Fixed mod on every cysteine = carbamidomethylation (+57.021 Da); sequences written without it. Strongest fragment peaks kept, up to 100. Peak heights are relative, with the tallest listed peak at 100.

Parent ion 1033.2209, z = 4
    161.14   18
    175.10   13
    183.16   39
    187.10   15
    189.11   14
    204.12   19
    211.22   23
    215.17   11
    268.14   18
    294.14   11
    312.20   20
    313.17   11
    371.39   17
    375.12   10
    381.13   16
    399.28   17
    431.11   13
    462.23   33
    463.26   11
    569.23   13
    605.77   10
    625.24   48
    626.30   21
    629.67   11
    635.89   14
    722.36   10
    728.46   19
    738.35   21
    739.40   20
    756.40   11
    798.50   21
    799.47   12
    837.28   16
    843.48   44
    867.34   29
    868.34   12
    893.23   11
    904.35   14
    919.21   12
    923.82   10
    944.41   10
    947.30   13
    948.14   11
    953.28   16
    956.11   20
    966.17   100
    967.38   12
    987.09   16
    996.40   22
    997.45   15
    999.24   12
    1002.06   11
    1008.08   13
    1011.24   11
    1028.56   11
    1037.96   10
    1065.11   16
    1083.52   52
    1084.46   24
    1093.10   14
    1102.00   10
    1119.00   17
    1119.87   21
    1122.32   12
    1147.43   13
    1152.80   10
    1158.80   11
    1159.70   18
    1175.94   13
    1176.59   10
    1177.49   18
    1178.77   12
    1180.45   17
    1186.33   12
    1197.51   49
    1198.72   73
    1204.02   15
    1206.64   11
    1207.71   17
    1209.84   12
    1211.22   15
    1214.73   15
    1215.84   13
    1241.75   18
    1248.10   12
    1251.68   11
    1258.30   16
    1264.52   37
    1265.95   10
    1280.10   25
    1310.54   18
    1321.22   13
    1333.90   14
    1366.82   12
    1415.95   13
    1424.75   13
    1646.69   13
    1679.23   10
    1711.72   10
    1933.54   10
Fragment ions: no assignments
Possible peptides: no reliable match

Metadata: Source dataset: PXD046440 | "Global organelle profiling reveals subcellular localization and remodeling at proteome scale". Species listed for the study: Homo sapiens and Human coronavirus OC43. The study maps the subcellular location of human proteins by immuno-capture of organelles and subcellular structures from HEK293 cells carrying CRISPR-introduced endogenous tags, followed by mass spectrometry. It also profiles how protein localization changes after infection with coronavirus OC43. A centrifugation-based nuclear/organelle/cytosol fractionation complements the immunoprecipitations. Recorded for this sample: strain: HEK293; material: cells. The digesting enzyme was trypsin. Spectra were recorded on Orbitrap Fusion Lumos using HCD fragmentation. The fragment scans are low resolution (about ±0.5 m/z).